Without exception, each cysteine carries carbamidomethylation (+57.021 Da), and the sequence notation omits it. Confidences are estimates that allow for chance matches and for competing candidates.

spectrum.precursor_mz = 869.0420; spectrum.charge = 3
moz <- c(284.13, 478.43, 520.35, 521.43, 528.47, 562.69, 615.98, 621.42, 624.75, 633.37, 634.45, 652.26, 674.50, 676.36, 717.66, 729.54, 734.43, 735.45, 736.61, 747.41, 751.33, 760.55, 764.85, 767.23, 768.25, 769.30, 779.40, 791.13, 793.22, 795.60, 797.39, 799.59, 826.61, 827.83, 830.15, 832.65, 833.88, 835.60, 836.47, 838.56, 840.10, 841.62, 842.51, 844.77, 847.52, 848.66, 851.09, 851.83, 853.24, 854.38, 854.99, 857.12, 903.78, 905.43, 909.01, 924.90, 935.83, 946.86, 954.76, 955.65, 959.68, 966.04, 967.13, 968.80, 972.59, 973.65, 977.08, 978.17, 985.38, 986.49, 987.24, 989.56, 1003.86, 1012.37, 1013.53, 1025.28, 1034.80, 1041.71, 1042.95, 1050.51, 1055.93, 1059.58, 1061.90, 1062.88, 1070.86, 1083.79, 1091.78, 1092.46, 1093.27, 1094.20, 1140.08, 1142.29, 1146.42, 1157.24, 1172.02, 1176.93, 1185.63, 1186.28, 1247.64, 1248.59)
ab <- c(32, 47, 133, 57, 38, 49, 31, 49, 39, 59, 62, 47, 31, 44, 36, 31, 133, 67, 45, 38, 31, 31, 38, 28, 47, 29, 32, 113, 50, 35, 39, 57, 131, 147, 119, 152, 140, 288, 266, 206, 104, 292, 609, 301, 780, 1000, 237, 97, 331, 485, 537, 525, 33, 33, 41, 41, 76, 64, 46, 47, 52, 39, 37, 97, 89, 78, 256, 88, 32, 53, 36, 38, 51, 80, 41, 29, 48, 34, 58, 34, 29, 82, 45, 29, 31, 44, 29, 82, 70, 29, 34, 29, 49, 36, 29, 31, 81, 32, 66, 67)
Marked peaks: nothing assigned
First choice: no reliable match
Measured neutral mass: 2604.104 Da

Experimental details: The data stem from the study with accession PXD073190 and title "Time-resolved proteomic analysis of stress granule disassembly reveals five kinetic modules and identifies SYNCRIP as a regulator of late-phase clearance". Sample source (organism): Homo sapiens. Conditions of this sample: strain: HEK293T; material: stress granule cores (cells); genotype: Halo-FLAG-G3BP1 expression; treatment: sodium arsenite stress then recovery, VL1 UV crosslinking; dose: 300 µM arsenite, 30 min; extract: anti-FLAG immunoprecipitation of G3BP1-proximal proteins. Proteins were digested with trypsin. Fragmentation was carried out by CID, with LTQ Orbitrap as the instrument. Fragment m/z values are accurate only to about 0.5.